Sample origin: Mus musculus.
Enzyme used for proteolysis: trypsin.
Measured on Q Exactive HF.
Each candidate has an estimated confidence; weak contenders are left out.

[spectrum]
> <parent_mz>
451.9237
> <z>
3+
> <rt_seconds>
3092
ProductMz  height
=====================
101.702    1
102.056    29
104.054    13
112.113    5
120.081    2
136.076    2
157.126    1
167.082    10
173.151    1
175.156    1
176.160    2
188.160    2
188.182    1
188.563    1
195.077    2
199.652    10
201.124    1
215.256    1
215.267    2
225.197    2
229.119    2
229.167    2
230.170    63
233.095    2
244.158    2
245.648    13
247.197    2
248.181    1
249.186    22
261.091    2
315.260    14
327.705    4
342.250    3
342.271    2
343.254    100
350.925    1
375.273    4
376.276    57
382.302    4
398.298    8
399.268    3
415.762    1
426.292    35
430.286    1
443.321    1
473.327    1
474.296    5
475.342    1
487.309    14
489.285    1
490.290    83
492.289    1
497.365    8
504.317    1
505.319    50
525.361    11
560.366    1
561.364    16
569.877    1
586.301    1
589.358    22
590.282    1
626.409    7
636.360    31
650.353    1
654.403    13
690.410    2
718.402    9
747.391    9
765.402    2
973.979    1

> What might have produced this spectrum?
1. (tmt)-LM(ox)VEMEK(tmt) (confidence 99%)

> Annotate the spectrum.
102.056 Imm-E, 104.054 Imm-M, 201.124 VE-CO internal, 229.119 VE internal, 230.170 cleaved tag, 233.095 EM-CO internal, 244.158 y2-H2O++, 261.091 EM internal, 315.260 a1, 343.254 b1, 376.276 y1, 426.292 b2-CH4SO, 487.309 y2-H2O, 490.290 b2, 505.319 y2, 525.361 b3-CH4SO, 561.364 a3, 589.358 b3, 636.360 y3, 654.403 b4-CH4SO, 690.410 a4, 718.402 b4, 747.391 y4-H2O, 765.402 y4

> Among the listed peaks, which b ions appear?
b1, b2, b3 and b4.

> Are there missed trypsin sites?
Missed cleavages: none.

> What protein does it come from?
Creatine kinase M-type (Ckm, P07310), residues 359 to 365.

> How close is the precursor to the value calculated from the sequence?
Referenced to the computed m/z of 451.9223, the error is +3.2 ppm.